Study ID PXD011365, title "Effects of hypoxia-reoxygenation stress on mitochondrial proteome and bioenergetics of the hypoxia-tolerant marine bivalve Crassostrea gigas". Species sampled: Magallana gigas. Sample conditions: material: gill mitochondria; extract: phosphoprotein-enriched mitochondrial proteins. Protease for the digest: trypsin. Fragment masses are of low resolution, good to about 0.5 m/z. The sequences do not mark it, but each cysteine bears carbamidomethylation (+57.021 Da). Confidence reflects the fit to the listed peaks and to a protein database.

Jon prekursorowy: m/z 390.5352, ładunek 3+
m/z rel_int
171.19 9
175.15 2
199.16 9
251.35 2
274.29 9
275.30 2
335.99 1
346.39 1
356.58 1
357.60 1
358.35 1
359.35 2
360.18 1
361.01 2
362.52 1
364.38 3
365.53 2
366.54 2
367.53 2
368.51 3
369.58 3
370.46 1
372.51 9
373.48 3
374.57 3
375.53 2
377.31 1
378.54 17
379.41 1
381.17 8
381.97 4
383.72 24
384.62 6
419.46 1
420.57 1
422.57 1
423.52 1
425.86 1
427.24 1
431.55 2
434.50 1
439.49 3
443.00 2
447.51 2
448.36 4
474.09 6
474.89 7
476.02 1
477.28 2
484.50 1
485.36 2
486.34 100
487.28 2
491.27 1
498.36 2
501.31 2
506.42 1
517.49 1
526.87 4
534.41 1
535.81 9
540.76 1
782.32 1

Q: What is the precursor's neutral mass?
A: The neutral mass is 1168.584 Da, from (m/z − 1.00728) × 3.

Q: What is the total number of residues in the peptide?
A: The peptide is 11 residues long.

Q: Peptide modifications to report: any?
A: Negative.

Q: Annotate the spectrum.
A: 175.15 (y1 +R), 486.34 (y9 2+), 535.81 (y10 2+ +V), 199.16 (b2 +VV), 372.51 (b8 2+), 526.87 (y10-H2O 2+), 171.19 (a2)

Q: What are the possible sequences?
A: VVSDVTAAHDR
Posterior probability: 0.98

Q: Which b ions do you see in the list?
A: b2 and b8.